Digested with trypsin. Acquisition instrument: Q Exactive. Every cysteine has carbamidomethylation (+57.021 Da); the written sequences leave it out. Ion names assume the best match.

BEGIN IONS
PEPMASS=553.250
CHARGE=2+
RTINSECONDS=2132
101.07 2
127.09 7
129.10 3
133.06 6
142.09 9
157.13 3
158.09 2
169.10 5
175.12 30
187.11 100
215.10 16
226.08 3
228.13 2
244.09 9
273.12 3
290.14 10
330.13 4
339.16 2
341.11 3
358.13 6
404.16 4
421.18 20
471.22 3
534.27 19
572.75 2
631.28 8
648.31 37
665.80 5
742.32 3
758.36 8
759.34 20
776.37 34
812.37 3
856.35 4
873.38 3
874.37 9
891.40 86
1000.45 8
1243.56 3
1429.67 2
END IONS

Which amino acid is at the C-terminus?
That is arginine (R).

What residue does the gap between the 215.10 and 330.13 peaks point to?
That is a gap of 115.03, so it matches aspartate (D) (residue mass 115.03).

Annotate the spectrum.
y(1)+ +R 175.12
y(2)+ +D 290.14
y(3)+ +M 421.18
y(4)+ +L 534.27
y(5)+ +N 648.31
y(6)+ +Q 776.37
y(7)+ +D 891.40
b(2)+ +DV 215.10
b(3)+ +D 330.13
y(1)-NH3+ 158.09
y(2)-NH3+ 273.12
y(3)-NH3+ 404.16
y(5)-NH3+ 631.28
y(6)-H2O+ 758.36
y(6)-NH3+ 759.34
y(7)-H2O+ 873.38
y(7)-NH3+ 874.37
a(2)+ 187.11
internal-NL 228.13
internal-DQ 244.09
internal-DQN 358.13
internal-DQNL 471.22
immonium Q 101.07

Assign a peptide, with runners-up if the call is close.
DVDQNLMDR
ID confidence: 99%

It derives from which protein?
Laminin subunit gamma-1 (Lamc1, P02468), residues 1092 to 1100.

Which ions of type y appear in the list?
y1, y2, y3, y4, y5, y6 and y7.

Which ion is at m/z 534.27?
The ion observed at m/z 534.27 is y(4)+. It represents the last 4 residues (LMDR), charge 1+.